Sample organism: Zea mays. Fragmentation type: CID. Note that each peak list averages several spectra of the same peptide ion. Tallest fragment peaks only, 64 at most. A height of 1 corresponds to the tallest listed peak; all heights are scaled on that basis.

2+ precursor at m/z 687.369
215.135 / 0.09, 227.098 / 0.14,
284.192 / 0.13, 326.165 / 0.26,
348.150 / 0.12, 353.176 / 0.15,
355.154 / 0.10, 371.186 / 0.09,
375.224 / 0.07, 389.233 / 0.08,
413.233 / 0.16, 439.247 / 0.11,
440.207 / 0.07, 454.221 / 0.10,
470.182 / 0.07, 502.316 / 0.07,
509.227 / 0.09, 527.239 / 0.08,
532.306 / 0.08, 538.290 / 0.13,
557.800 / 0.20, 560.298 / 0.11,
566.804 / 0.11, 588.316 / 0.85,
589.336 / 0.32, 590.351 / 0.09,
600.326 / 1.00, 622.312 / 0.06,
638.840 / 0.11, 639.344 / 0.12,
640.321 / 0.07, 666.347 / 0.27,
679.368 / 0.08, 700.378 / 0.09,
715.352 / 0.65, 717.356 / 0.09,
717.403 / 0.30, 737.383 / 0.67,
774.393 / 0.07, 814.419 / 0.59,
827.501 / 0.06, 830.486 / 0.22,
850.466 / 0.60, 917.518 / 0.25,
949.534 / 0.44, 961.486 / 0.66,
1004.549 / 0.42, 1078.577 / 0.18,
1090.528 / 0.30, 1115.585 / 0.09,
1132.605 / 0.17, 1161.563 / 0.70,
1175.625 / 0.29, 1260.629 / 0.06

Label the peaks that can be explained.
y5 (600.326), y6 (715.352), y7 (814.419), y8 (961.486), y9 (1090.528), y10 (1161.563), y11 (1260.629), b3 (284.192), b4 (413.233), b5 (560.298), b7 (774.393), a5 (532.306), internal AEF (348.150), internal PQE (355.154), internal VDPQ (440.207), internal PQEV (454.221), internal DPQE (470.182)

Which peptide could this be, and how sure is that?
  LVAEFVDPQEVK (very high)

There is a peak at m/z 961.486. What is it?
The ion y8 gives the peak at m/z 961.486; it corresponds to the last 8 residues (FVDPQEVK), charge 1+.

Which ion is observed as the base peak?
m/z: 600.326 | Ion: y5 | Description: the last 5 residues (PQEVK), charge 1+